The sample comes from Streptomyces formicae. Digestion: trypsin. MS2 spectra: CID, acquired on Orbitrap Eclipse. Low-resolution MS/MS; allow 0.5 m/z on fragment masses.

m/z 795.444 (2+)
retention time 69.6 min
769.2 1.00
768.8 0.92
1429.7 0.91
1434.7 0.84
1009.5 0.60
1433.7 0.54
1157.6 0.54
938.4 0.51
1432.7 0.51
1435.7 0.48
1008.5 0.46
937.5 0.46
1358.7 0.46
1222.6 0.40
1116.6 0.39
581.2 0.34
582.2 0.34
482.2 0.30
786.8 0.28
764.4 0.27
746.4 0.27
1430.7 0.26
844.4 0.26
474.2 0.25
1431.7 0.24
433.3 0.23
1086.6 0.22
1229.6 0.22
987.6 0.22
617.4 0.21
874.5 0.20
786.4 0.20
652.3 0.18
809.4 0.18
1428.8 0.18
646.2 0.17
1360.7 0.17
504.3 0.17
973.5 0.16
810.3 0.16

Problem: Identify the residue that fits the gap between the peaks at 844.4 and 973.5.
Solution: Spacing 129.1 -> glutamate (E), residue mass 129.0.

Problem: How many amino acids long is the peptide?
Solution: Residue count: 11.

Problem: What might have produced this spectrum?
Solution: (tmtpro)-QALEQLELEGR (very strong)

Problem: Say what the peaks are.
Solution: b1 (433.3) | y4 (474.2) | b2 (504.3) | b3 (617.4) | b4 (746.4) | precursor-H2O++ (786.4) | y7 (844.4) | b5 (874.5) | y8 (973.5) | b6 (987.6) | y9 (1086.6) | b7 (1116.6) | y10 (1157.6) | b8 (1229.6) | b9 (1358.7)

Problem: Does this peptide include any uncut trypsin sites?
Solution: None were missed.